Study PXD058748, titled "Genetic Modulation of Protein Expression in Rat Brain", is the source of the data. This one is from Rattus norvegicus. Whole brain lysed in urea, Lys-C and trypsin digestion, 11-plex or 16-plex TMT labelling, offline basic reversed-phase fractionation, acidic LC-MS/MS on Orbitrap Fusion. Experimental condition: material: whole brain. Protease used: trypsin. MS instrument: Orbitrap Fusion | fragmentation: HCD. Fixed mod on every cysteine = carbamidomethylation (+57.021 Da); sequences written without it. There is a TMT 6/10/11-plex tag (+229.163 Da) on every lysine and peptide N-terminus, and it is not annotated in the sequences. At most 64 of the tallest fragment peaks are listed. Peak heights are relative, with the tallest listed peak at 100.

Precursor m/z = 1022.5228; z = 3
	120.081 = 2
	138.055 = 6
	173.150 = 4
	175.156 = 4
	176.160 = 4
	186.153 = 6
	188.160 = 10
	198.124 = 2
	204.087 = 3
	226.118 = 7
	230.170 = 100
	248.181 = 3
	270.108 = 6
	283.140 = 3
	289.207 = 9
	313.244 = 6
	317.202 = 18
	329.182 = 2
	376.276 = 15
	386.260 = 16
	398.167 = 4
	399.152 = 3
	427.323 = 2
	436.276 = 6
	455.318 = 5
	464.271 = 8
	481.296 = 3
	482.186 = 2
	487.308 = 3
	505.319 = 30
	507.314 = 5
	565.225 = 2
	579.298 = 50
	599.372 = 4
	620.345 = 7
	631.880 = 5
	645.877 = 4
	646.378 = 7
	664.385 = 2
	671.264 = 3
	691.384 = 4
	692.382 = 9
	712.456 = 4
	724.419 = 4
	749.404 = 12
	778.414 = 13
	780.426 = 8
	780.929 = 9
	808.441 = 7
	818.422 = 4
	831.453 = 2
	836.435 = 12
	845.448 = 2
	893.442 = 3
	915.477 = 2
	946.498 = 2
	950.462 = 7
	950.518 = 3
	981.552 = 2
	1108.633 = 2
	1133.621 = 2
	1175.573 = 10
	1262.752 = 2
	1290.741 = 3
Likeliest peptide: SFDLGSPKPGDETTPQGDSADEK
Confidence: 99%
Other candidates: none found
Modified residues: only the fixed ones
Molecular formula: C123[13C]12H212N29[15N]3O48
Error: +0.7 ppm
Bond coverage: 16 of 22
Neutral mass: 3064.547 Da
Assigned peaks:
	120.081 = 2 imm F
	138.055 = 6 ?
	173.150 = 4 ?
	175.156 = 4 ?
	176.160 = 4 ?
	186.153 = 6 ?
	188.160 = 10 ?
	198.124 = 2 internal PQ-CO
	204.087 = 3 ?
	226.118 = 7 internal PQ
	230.170 = 100 tag ion
	248.181 = 3 ?
	270.108 = 6 internal PGD
	283.140 = 3 internal PQG
	289.207 = 9 a1
	313.244 = 6 ?
	317.202 = 18 b1
	329.182 = 2 ?
	376.276 = 15 y1
	386.260 = 16 ?
	398.167 = 4 internal PQGD
	399.152 = 3 internal PGDE
	427.323 = 2 internal PK-CO
	436.276 = 6 a2
	455.318 = 5 internal PK
	464.271 = 8 b2
	481.296 = 3 ?
	482.186 = 2 ?
	487.308 = 3 y2-H2O
	505.319 = 30 y2
	507.314 = 5 ?
	565.225 = 2 ?
	579.298 = 50 b3
	599.372 = 4 internal GSPK
	620.345 = 7 y3
	631.880 = 5 ?
	645.877 = 4 b8^2+
	646.378 = 7 b8^2+ iso1
	664.385 = 2 a4
	671.264 = 3 ?
	691.384 = 4 y4
	692.382 = 9 b4
	712.456 = 4 ?
	724.419 = 4 internal PKPGD
	749.404 = 12 b5
	778.414 = 13 y5
	780.426 = 8 b11^2+
	780.929 = 9 b11^2+ iso1
	808.441 = 7 a6
	818.422 = 4 b6-H2O
	831.453 = 2 ?
	836.435 = 12 b6
	845.448 = 2 ?
	893.442 = 3 y6
	915.477 = 2 b7-H2O
	946.498 = 2 ?
	950.462 = 7 y7
	950.518 = 3 ?
	981.552 = 2 ?
	1108.633 = 2 ?
	1133.621 = 2 ?
	1175.573 = 10 y9
	1262.752 = 2 a8
	1290.741 = 3 b8